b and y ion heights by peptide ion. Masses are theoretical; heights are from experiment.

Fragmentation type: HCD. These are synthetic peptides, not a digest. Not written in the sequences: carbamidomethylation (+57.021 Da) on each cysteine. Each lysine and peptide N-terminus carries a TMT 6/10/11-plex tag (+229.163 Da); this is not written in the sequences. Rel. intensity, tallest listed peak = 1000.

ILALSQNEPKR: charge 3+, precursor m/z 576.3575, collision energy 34
- 175.119 | 186 y1
- 315.218 | 729 y3 2+
- 343.254 | 475 b1
- 379.740 | 85 y4 2+
- 436.761 | 51 y5 2+
- 456.338 | 254 b2
- 500.790 | 34 y6 2+
- 527.375 | 424 b3
- 544.307 | 119 y7 2+
- 600.849 | 136 y8 2+
- 629.430 | 136 y3
- 636.367 | 373 y9 2+
- 640.460 | 322 b4
- 692.909 | 1000 y10 2+
- 727.492 | 136 b5
- 758.472 | 17 y4
- 776.977 | 220 b10 2+
- 855.550 | 85 b6
- 872.515 | 17 y5
- 969.593 | 51 b7
- 1087.606 | 51 y7
- 1098.636 | 102 b8
- 1271.727 | 17 y9

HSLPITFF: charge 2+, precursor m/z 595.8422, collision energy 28
- 166.086 | 102 y1
- 313.155 | 466 y2
- 332.703 | 159 b4 2+
- 367.229 | 57 b1
- 389.245 | 182 b5 2+
- 414.202 | 91 y3
- 439.768 | 318 b6 2+
- 454.261 | 102 b2
- 513.303 | 80 b7 2+
- 567.345 | 1000 b3
- 624.339 | 136 y5
- 664.398 | 45 b4
- 777.482 | 477 b5
- 878.530 | 341 b6
- 1025.598 | 45 b7

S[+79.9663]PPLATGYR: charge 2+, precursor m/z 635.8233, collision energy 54
- 175.119 | 1000 y1
- 338.182 | 90 y2
- 395.204 | 120 y3
- 397.169 | 180 b1
- 496.251 | 110 y4
- 567.289 | 150 y5
- 680.373 | 90 y6
- 704.358 | 40 b4
- 777.425 | 200 y7
- 874.478 | 120 y8

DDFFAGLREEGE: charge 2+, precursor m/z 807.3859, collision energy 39
- 148.060 | 90 y1
- 205.082 | 130 y2
- 334.124 | 10 y3
- 345.197 | 420 b1
- 460.224 | 1000 b2
- 463.167 | 20 y4
- 576.306 | 140 b8 2+
- 607.292 | 350 b3
- 619.268 | 70 y5
- 640.827 | 40 b9 2+
- 705.349 | 80 b10 2+
- 732.352 | 30 y6
- 733.859 | 40 b11 2+
- 754.361 | 330 b4
- 789.374 | 100 y7
- 825.398 | 230 b5
- 860.411 | 110 y8
- 882.419 | 370 b6
- 995.504 | 80 b7
- 1007.479 | 90 y9
- 1154.548 | 330 y10
- 1269.575 | 170 y11

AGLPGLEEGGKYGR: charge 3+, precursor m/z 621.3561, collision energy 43
- 175.119 | 310 y1
- 232.140 | 100 y2
- 301.207 | 320 b1
- 358.229 | 1000 b2
- 376.734 | 30 y4 2+
- 395.204 | 90 y3
- 405.245 | 40 y5 2+
- 433.756 | 280 y6 2+
- 471.313 | 960 b3
- 498.277 | 140 y7 2+
- 562.799 | 30 y8 2+
- 568.366 | 40 b4
- 619.341 | 40 y9 2+
- 625.387 | 480 b5
- 647.851 | 40 y10 2+
- 696.378 | 370 y11 2+
- 734.432 | 10 b11 2+
- 738.471 | 90 b6
- 752.462 | 10 y4
- 752.920 | 20 y12 2+
- 781.430 | 30 y13 2+
- 809.483 | 10 y5
- 844.475 | 30 b13 2+
- 866.505 | 90 y6
- 867.514 | 90 b7
- 995.547 | 60 y7
- 996.556 | 50 b8
- 1053.578 | 10 b9
- 1110.599 | 10 b10
- 1124.590 | 60 y8
- 1237.674 | 60 y9
- 1294.695 | 40 y10
- 1391.748 | 100 y11

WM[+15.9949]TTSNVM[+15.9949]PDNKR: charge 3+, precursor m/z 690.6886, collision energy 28
- 175.119 | 100 y1
- 266.692 | 20 y2 2+
- 323.714 | 1000 y3 2+
- 416.250 | 130 b1
- 429.753 | 150 y5 2+
- 503.271 | 50 y6 2+
- 552.805 | 30 y7 2+
- 563.285 | 30 b2
- 609.827 | 30 y8 2+
- 646.420 | 20 y3
- 653.343 | 60 y9 2+
- 703.867 | 110 y10 2+
- 754.390 | 50 y11 2+
- 765.380 | 30 b4
- 827.908 | 80 y12 2+
- 858.500 | 100 y5
- 948.473 | 60 b12 2+
- 966.455 | 70 b6
- 1065.524 | 40 b7
- 1424.639 | 30 b10

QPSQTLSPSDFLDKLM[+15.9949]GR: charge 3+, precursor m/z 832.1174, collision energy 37
- 120.081 | 117 immonium F
- 175.119 | 195 y1
- 232.140 | 78 y2
- 358.229 | 1000 b1
- 379.176 | 13 y3
- 425.263 | 182 y5 2+
- 455.282 | 26 b2
- 482.776 | 13 y6 2+
- 492.260 | 26 y4
- 539.318 | 26 y7 2+
- 542.314 | 91 b3
- 612.852 | 143 y8 2+
- 670.372 | 208 b4
- 762.408 | 65 y11 2+
- 771.420 | 260 b5
- 805.924 | 26 y12 2+
- 849.518 | 39 y5
- 862.466 | 26 y13 2+
- 884.504 | 169 b6
- 912.990 | 13 y14 2+
- 964.545 | 26 y6
- 971.536 | 260 b7
- 1002.046 | 65 b14 2+
- 1020.535 | 39 y16 2+
- 1058.588 | 39 b15 2+
- 1068.589 | 26 b8
- 1069.062 | 143 y17 2+
- 1077.629 | 13 y7
- 1224.697 | 26 y8
- 1270.648 | 156 b10
- 1417.716 | 26 b11
- 1523.809 | 39 y11
- 1530.800 | 13 b12
- 1610.841 | 13 y12
- 1645.827 | 52 b13

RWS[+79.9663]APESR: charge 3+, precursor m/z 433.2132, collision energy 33
- 175.119 | 190 y1
- 193.639 | 200 b1 2+
- 244.627 | 250 y4 2+
- 262.151 | 1000 y2
- 286.679 | 90 b2 2+
- 370.178 | 80 b3 2+
- 386.271 | 120 b1
- 391.194 | 70 y3
- 488.246 | 720 y4
- 518.744 | 100 b6 2+
- 559.283 | 260 y5
- 562.260 | 10 b7 2+
- 572.351 | 20 b2

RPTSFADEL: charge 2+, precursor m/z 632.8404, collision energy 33
- 132.102 | 30 y1
- 261.145 | 10 y2
- 336.206 | 20 b4 2+
- 386.271 | 50 b1
- 409.740 | 30 b5 2+
- 445.258 | 60 b6 2+
- 502.772 | 1000 b7 2+
- 567.293 | 400 b8 2+
- 818.472 | 20 b5
- 889.509 | 20 b6
- 1004.536 | 50 b7
- 1133.579 | 20 b8

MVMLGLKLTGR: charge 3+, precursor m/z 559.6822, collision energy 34
- 175.119 | 500 y1
- 361.211 | 500 b1
- 591.320 | 500 b3
- 609.384 | 500 y9 2+
- 616.387 | 1000 b7 2+
- 658.918 | 1000 y10 2+
- 672.929 | 500 b8 2+
- 751.964 | 500 b10 2+

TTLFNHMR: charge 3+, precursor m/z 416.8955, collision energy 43
- 175.119 | 690 y1
- 222.113 | 140 y3 2+
- 306.159 | 370 y2
- 331.218 | 630 b1
- 432.266 | 1000 b2
- 443.218 | 200 y3
- 545.350 | 240 b3
- 557.261 | 140 y4
- 704.330 | 70 y5

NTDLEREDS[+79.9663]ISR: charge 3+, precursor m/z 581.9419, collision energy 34
- 175.119 | 610 y1
- 262.151 | 130 y2
- 344.213 | 40 b1
- 375.235 | 130 y3
- 445.261 | 60 b2
- 479.761 | 90 b6 2+
- 544.283 | 560 b7 2+
- 560.288 | 1000 b3
- 592.769 | 110 y9 2+
- 601.796 | 370 b8 2+
- 673.372 | 150 b4
- 802.414 | 110 b5

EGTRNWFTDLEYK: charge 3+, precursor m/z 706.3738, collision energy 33
- 337.195 | 50 b4 2+
- 359.213 | 40 b1
- 376.276 | 120 y1
- 394.217 | 60 b5 2+
- 487.256 | 30 b6 2+
- 499.274 | 10 y6 2+
- 517.282 | 10 b3
- 539.339 | 230 y2
- 560.790 | 70 b7 2+
- 611.314 | 40 b8 2+
- 668.382 | 140 y3
- 668.828 | 1000 b9 2+
- 673.383 | 10 b4
- 725.370 | 80 b10 2+
- 781.466 | 330 y4
- 789.891 | 180 b11 2+
- 871.423 | 30 b12 2+
- 879.954 | 50 y12 2+
- 896.493 | 50 y5
- 973.505 | 30 b6
- 997.540 | 50 y6
- 1144.609 | 20 y7